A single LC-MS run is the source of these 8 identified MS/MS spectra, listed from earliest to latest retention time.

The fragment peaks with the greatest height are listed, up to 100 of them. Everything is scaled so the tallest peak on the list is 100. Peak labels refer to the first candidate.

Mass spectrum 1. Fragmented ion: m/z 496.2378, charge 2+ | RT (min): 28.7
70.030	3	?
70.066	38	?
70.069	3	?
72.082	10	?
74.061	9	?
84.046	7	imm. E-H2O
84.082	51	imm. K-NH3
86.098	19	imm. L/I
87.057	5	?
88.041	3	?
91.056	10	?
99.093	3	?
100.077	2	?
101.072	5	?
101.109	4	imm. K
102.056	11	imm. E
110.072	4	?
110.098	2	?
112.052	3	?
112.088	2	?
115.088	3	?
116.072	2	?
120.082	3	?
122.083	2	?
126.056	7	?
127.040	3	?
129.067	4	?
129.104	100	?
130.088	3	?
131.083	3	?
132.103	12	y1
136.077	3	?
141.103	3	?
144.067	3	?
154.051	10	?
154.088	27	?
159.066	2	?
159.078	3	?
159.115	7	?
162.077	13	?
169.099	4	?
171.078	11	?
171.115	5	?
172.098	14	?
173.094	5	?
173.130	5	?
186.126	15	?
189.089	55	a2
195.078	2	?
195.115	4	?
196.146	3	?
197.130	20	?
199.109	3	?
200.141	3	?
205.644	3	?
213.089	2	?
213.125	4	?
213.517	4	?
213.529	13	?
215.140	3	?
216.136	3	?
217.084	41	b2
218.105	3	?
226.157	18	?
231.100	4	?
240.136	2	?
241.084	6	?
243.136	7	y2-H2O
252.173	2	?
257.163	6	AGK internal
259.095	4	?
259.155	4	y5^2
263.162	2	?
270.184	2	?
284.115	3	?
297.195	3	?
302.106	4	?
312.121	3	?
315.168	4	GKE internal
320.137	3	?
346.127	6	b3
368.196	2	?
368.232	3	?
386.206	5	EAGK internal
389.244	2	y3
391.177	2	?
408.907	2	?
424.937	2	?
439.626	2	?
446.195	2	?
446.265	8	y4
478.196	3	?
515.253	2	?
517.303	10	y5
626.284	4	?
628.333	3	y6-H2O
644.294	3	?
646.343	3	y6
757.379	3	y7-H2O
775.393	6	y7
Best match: SEEEAGKEL
Probability correct: 90%
Lower-ranked matches: SEEEQKEL (10%)
Monoisotopic mass: 990.4506 Da | Matched intensity: 34% | Protein match: Protein IWS1 homolog (IWS1, Q96ST2) | Measured neutral mass: 990.461 Da | Order not fixed by the main ion series: S1-E2, K7-E8

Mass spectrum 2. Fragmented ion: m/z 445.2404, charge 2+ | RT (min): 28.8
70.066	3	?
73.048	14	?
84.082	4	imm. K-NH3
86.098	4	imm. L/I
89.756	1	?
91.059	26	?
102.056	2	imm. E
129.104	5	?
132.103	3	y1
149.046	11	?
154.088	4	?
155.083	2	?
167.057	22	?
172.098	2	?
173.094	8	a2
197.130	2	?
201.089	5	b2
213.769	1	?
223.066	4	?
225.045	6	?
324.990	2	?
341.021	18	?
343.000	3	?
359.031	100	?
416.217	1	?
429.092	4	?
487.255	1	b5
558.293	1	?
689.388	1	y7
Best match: AEASKEAAL
Probability correct: 90%
Monoisotopic mass: 888.4553 Da | Matched intensity: 11% | Protein match: HAUS augmin-like complex subunit 8 (HAUS8, Q9BT25) | Measured neutral mass: 888.466 Da | Order not fixed by the main ion series: A1-E2, A3-K5, E6-A8

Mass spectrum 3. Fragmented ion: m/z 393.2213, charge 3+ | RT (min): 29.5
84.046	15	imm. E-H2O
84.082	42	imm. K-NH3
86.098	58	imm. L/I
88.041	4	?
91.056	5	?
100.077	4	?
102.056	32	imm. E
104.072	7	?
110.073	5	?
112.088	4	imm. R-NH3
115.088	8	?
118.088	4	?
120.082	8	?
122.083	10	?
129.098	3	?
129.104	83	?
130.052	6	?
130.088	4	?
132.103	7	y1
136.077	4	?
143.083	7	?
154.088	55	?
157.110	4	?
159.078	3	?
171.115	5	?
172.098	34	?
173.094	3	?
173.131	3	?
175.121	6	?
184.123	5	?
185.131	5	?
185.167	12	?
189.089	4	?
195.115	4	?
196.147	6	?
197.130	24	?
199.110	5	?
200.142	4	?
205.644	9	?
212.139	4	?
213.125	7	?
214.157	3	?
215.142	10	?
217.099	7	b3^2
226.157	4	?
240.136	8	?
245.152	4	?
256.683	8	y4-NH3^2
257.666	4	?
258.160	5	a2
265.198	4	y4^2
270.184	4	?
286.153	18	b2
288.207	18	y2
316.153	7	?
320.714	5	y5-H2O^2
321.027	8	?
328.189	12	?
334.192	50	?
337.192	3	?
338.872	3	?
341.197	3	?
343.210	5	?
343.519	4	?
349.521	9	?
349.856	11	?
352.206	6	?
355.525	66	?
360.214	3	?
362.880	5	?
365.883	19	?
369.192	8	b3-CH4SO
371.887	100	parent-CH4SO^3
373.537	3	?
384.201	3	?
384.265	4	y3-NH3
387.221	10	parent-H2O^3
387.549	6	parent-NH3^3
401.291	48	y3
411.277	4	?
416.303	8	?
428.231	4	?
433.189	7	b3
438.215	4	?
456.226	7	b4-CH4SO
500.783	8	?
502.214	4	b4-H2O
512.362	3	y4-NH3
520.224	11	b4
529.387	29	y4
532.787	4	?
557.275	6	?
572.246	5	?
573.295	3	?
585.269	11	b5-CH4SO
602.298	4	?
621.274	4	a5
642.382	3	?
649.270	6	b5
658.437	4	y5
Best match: REM[Oxidation]SEKIRI
Probability correct: 99%
Monoisotopic mass: 1176.6285 Da | Matched intensity: 42% | Protein match: Protein TALPID3 (KIAA0586, Q9BVV6) | Measured neutral mass: 1176.642 Da | Order not fixed by the main ion series: R1-E2

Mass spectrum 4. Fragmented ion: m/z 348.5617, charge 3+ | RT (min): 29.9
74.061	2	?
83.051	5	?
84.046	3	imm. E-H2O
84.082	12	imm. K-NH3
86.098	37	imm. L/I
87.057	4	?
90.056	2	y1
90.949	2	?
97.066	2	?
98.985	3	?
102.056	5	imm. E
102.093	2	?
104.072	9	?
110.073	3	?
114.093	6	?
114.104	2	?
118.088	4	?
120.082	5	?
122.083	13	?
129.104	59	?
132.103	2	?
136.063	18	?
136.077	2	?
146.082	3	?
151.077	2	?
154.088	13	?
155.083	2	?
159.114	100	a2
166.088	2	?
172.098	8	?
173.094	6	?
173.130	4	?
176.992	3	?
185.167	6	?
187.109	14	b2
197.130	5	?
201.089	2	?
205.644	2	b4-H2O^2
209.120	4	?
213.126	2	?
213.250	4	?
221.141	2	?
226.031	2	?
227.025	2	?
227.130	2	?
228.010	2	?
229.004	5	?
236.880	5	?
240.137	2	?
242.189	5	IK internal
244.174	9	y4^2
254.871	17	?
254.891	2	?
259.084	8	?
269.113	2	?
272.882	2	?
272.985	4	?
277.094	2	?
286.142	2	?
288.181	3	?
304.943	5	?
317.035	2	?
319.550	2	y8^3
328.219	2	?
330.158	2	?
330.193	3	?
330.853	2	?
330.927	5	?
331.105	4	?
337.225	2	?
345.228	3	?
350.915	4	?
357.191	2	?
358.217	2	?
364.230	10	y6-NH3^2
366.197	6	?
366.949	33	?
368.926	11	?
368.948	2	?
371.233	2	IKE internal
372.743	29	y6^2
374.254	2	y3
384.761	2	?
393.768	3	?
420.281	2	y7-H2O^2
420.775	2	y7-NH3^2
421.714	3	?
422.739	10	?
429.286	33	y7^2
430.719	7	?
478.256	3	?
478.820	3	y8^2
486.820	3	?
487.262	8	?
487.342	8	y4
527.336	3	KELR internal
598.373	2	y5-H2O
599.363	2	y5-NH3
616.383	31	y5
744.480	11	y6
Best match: SVIKELRKA
Probability correct: 99%
Monoisotopic mass: 1042.6499 Da | Matched intensity: 45% | Protein match: Mitotic-spindle organizing protein 1 (MZT1, Q08AG7) | Measured neutral mass: 1042.663 Da | Order not fixed by the main ion series: R7-K8

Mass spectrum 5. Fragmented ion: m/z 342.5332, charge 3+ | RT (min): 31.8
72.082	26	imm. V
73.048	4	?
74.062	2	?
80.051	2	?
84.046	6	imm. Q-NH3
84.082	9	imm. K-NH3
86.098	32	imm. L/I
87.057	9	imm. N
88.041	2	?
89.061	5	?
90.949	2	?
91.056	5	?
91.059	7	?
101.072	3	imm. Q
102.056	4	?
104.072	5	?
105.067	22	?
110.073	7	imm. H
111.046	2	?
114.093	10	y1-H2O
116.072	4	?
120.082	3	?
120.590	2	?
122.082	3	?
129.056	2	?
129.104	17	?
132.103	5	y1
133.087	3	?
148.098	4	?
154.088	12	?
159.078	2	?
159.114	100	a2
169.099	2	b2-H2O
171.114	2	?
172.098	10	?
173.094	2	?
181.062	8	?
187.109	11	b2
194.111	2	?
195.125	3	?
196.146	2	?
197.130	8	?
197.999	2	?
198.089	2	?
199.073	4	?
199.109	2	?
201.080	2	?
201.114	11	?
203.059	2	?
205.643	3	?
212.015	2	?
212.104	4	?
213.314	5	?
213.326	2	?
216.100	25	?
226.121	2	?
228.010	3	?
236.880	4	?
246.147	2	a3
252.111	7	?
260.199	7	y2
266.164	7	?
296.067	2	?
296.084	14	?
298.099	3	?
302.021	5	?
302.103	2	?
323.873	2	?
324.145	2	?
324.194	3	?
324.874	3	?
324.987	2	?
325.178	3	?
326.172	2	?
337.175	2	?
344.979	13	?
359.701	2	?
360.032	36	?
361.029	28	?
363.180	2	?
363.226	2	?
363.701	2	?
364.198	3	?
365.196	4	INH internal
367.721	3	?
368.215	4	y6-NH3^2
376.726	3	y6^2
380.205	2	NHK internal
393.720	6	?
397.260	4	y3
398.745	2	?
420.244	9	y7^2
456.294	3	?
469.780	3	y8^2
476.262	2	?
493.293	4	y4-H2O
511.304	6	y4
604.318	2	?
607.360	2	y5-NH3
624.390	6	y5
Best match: SVSQINHKL
Probability correct: 99%
Monoisotopic mass: 1024.5665 Da | Matched intensity: 42% | Protein match: Golgi-associated PDZ and coiled-coil motif-containing protein (GOPC, Q9HD26) | Measured neutral mass: 1024.578 Da | Order not fixed by the main ion series: none

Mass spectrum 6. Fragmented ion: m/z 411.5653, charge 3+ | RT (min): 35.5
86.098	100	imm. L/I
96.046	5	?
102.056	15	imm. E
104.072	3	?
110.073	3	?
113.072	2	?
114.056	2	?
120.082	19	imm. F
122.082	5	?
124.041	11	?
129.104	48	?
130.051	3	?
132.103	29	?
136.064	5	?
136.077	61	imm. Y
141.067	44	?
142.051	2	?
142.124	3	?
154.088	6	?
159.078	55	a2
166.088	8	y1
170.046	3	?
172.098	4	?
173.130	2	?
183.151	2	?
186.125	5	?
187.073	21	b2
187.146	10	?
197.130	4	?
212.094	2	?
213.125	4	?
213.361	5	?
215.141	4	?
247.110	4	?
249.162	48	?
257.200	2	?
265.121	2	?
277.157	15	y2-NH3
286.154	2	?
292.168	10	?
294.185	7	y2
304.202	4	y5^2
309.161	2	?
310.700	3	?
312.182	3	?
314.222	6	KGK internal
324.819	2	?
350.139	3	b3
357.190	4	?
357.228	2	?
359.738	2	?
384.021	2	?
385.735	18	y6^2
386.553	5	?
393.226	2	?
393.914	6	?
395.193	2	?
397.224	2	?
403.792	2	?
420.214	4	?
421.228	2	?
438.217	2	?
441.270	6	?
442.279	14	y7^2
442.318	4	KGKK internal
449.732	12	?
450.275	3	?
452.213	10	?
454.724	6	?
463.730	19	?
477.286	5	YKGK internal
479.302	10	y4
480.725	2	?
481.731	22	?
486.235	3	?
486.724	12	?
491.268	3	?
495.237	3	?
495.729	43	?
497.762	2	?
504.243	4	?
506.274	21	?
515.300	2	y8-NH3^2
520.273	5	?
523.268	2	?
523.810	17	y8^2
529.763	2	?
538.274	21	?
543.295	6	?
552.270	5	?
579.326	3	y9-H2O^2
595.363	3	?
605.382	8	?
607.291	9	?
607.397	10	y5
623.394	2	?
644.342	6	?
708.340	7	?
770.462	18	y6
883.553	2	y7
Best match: GEYIYKGKKF
Probability correct: 99%
Monoisotopic mass: 1231.6601 Da | Matched intensity: 42% | Protein match: Splicing factor YJU2 (YJU2, Q9BW85) | Measured neutral mass: 1231.674 Da | Order not fixed by the main ion series: G1-E2, G7-K8

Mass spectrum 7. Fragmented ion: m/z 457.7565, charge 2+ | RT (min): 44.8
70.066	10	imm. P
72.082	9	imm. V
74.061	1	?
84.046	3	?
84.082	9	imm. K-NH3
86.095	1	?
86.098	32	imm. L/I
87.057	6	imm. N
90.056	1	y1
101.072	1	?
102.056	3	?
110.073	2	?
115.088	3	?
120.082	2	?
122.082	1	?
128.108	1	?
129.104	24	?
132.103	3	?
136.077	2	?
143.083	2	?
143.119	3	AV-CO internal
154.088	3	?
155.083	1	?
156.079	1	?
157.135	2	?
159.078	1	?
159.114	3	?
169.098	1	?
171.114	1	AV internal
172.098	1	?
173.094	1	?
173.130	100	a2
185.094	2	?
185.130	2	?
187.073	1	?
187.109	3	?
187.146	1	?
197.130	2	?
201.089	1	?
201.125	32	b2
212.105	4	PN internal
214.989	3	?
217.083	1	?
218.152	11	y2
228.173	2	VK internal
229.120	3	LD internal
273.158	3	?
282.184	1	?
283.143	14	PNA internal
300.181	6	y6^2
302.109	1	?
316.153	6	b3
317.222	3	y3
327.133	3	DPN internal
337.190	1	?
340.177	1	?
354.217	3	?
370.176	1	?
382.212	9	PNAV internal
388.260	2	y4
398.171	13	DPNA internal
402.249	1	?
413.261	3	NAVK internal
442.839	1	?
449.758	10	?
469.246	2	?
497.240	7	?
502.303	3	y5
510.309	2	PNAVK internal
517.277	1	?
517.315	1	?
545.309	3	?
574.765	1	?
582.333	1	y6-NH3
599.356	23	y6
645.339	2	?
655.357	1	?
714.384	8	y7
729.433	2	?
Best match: SLDPNAVKA
Probability correct: 99%
Monoisotopic mass: 913.4869 Da | Matched intensity: 72% | Protein match: Sister chromatid cohesion protein PDS5 homolog A (PDS5A, Q29RF7) | Measured neutral mass: 913.498 Da | Order not fixed by the main ion series: S1-L2

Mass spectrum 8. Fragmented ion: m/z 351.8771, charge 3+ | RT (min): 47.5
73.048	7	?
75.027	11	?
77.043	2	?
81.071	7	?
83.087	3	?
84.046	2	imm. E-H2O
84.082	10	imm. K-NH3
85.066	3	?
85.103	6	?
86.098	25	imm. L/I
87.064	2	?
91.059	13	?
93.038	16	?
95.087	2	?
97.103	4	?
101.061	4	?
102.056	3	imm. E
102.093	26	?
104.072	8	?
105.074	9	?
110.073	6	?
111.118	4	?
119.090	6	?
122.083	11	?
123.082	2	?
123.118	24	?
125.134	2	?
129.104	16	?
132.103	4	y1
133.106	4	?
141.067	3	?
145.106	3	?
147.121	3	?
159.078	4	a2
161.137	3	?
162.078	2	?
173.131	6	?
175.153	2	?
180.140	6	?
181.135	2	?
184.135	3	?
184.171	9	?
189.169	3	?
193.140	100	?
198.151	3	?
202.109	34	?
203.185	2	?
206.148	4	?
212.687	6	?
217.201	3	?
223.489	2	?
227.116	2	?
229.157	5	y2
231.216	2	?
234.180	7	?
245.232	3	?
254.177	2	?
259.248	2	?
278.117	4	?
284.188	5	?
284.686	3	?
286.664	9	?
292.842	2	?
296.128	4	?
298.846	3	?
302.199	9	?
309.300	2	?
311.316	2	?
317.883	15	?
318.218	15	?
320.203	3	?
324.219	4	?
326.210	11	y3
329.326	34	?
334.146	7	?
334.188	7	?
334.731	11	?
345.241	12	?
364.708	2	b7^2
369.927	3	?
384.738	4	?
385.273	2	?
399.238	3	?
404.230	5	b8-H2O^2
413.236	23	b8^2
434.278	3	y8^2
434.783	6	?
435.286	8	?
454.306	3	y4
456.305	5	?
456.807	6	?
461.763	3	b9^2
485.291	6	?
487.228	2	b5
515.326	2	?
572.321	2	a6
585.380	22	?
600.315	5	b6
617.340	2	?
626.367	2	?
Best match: GERSGLKPPL
Probability correct: 90%
Monoisotopic mass: 1052.5978 Da | Matched intensity: 15% | Protein match: Transforming acidic coiled-coil-containing protein 3 (TACC3, Q9Y6A5) | Measured neutral mass: 1052.609 Da | Order not fixed by the main ion series: G1-E2, R3-G5

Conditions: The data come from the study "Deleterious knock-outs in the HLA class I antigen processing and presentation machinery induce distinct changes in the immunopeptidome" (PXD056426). Sample source (organism): Homo sapiens. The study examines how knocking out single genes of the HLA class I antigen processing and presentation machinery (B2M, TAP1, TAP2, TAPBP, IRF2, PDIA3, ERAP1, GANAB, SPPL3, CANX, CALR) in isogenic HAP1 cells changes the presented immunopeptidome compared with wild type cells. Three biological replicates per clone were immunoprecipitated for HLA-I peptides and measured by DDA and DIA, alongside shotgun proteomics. Sample details: strain: HAP1; material: cultured cells; extract: HLA class I immunopeptides (W6/32 immunoprecipitation). Digestion: none; peptides measured without protease treatment. Data were collected with HCD fragmentation on Q Exactive HF.